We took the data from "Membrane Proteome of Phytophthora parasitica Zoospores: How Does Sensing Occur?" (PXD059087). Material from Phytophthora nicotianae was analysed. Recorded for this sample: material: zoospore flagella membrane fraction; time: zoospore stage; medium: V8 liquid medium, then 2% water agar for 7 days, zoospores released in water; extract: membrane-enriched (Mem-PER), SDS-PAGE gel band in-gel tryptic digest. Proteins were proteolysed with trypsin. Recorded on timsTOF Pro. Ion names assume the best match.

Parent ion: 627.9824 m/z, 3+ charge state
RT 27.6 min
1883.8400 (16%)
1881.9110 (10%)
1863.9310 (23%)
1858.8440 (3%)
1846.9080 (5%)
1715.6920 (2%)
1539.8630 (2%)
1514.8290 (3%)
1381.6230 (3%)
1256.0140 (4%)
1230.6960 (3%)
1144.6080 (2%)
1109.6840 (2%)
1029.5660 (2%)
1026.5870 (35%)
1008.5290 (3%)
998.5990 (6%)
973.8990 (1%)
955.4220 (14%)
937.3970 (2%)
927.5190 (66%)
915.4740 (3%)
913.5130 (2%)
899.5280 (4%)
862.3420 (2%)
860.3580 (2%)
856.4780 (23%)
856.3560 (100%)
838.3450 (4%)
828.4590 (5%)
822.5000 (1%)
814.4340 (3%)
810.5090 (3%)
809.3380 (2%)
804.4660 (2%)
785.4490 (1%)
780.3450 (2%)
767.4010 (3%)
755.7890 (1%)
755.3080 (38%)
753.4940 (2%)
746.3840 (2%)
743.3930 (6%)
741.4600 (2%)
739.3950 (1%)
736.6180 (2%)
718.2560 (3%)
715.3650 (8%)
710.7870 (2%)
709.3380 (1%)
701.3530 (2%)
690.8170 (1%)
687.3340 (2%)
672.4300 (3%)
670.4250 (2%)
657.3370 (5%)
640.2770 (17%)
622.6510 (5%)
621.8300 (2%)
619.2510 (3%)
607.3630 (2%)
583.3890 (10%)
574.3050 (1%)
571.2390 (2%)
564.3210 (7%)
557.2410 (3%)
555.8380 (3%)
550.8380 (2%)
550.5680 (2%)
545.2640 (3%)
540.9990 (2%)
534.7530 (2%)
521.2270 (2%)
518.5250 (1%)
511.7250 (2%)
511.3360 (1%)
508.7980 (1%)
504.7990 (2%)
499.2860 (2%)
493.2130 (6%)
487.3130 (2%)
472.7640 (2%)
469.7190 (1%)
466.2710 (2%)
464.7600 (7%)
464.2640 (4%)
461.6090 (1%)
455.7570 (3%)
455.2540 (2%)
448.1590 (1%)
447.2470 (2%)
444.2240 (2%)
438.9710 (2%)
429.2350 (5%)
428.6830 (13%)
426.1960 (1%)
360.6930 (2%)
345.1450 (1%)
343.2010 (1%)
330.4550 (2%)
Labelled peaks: y4 (493.2130); y5 +F (640.2770); y6 +D (755.3080); y7 +T (856.3560); y7++ (428.6830); y8 +V (955.4220); y10++ +DA (571.2390); b5 (583.3890); b6 +S (670.4250); b7 +A (741.4600); b8 +D (856.4780); b9 +A (927.5190); b9++ (464.2640); b10 +V (1026.5870); b11++ +T (564.3210); b12++ +D (621.8300); y7-H2O (838.3450); y8-H2O (937.3970); y13-NH3 (1381.6230); y13-H2O++ (690.8170); b9-H2O++ (455.2540); b9-NH3++ (455.7570); b10-H2O++ (504.7990); a9 (899.5280); a10 (998.5990); SADA internal (345.1450); ELVS internal (429.2350)
Top hit: IKELVSADAVTDFC[Carbamidomethyl]EGK
Confidence: 99%
Close rivals: none
Chemical formula: C81H132N20O29S; Theoretical neutral mass: 1880.9190 Da; Cleavages seen: 9 of 16; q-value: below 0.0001; Residues whose order the peaks leave open: I1-V5, C14-K17